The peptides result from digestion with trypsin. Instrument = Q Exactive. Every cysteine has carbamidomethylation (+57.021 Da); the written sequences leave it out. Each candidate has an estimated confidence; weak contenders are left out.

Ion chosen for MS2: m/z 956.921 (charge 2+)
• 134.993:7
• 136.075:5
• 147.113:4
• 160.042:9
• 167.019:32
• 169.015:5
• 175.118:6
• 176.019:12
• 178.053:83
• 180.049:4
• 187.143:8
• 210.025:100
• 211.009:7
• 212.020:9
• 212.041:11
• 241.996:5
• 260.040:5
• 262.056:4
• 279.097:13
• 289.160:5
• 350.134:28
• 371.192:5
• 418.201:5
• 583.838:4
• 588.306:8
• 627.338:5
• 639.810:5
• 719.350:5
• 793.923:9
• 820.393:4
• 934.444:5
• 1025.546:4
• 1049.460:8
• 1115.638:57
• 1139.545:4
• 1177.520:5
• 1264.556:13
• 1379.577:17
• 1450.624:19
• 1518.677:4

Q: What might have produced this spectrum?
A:
1) YDALADSQDNTMGLENR [99%]

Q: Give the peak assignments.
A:
mz,ion
175.118,y1
289.160,y2
418.201,y3
588.306,y5
719.350,y6
820.393,y7
934.444,y8
1049.460,y9
1177.520,y10
1264.556,y11
1379.577,y12
1450.624,y13
279.097,b2
350.134,b3
371.192,DALA internal
136.075,imm Y